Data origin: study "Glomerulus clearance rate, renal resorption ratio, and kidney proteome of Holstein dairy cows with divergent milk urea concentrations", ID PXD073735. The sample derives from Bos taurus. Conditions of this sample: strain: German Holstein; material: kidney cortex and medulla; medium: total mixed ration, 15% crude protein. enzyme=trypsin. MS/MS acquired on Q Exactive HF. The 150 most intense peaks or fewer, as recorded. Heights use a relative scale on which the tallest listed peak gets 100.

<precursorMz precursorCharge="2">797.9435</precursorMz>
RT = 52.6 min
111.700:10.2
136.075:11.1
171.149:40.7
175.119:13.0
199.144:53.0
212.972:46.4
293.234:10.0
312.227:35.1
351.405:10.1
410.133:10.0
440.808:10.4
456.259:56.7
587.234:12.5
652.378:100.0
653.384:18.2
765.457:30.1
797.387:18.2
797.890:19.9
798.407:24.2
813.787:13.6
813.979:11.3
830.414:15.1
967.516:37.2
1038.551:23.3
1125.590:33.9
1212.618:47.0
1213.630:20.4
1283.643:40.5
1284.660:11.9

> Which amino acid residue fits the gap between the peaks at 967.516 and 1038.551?
The distance between the peaks is 71.035, which fits the residue mass of alanine (A), 71.037.

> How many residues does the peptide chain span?
The peptide is 16 residues long.

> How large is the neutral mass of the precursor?
First m/z − 1.00728, then × 2: 1593.872 Da.

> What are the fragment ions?
175.119 (y1), 456.259 (y4), 652.378 (y6), 765.457 (y7), 967.516 (y9), 1038.551 (y10), 1125.590 (y11), 1212.618 (y12), 1283.643 (y13), 199.144 (b2), 312.227 (b3), 830.414 (b9), 171.149 (a2), 653.384 (y6 isotope), 1213.630 (y12 isotope)

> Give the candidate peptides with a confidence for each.
1. VVLASSASDIPVPSPR | firm, 99%

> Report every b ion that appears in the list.
b2, b3 and b9.